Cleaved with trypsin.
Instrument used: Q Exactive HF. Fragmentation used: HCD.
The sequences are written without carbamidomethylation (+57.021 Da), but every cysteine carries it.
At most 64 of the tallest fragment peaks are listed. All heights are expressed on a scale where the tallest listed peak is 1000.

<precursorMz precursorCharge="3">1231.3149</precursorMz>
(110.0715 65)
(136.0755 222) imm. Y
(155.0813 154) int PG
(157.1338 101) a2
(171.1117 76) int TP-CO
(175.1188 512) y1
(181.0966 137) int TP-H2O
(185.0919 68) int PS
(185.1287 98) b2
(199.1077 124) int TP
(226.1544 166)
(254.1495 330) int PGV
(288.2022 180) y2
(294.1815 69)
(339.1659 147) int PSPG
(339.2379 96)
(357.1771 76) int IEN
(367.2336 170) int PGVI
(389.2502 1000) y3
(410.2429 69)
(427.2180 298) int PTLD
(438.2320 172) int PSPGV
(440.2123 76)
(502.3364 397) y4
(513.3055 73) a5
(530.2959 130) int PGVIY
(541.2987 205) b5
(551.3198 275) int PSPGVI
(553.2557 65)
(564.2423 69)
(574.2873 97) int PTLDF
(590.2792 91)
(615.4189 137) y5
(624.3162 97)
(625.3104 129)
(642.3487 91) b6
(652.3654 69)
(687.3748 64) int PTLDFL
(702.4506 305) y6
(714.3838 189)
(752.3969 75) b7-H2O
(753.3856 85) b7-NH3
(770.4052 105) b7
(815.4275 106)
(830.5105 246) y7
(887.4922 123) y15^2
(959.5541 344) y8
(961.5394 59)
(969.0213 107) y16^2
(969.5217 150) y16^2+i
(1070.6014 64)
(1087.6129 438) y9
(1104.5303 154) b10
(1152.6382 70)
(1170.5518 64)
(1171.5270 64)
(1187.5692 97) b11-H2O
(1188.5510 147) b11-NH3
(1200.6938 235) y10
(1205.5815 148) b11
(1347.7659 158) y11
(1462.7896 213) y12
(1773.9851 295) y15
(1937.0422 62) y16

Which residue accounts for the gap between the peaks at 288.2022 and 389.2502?
A residue mass of 101.0477, that of threonine (T), matches the observed gap of 101.0480.

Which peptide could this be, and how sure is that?
#1 AIENLTQGNYTPSPGVIYPTLDFLQEQSLITIR | 99%

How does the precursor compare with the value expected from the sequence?
Since the calculated m/z is 1231.3121, the error works out to +2.3 ppm.

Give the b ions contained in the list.
b2, b5, b6, b7, b10 and b11.

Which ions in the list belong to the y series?
y1, y2, y3, y4, y5, y6, y7, y8, y9, y10, y11, y12, y15 and y16.

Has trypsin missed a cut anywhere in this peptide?
Zero.